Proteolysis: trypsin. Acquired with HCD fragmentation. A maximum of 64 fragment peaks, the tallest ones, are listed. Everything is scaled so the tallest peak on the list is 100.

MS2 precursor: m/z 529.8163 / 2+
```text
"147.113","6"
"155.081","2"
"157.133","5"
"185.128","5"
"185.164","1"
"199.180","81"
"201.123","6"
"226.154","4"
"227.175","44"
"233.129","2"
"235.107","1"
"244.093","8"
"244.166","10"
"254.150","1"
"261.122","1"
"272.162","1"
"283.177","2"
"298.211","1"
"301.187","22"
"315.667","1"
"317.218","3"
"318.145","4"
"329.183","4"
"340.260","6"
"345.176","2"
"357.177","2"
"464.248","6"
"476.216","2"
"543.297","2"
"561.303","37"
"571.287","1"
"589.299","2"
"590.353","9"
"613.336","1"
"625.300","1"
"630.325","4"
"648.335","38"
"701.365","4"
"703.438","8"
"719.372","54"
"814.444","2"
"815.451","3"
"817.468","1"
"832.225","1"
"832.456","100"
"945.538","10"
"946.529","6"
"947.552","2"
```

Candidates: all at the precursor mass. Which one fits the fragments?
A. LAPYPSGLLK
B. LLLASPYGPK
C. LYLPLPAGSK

Answer: B, LLLASPYGPK.

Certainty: 99%
Matched peaks:
* 147.113 = y_1
* 244.166 = y_2
* 301.187 = y_3
* 464.248 = y_4
* 561.303 = y_5
* 648.335 = y_6
* 719.372 = y_7
* 832.456 = y_8
* 945.538 = y_9
* 227.175 = b_2
* 340.260 = b_3
* 226.154 = y_2-H2O
* 283.177 = y_3-H2O
* 630.325 = y_6-H2O
* 315.667 = y_6-H2O^2
* 701.365 = y_7-H2O
* 814.444 = y_8-H2O
* 199.180 = a_2
* 155.081 = GP internal
* 157.133 = LA-CO internal
* 185.128 = LA internal
* 233.129 = PY-CO internal
* 254.150 = LAS-H2O internal
* 261.122 = PY internal
* 272.162 = LAS internal
* 298.211 = LLA internal
* 318.145 = PYG internal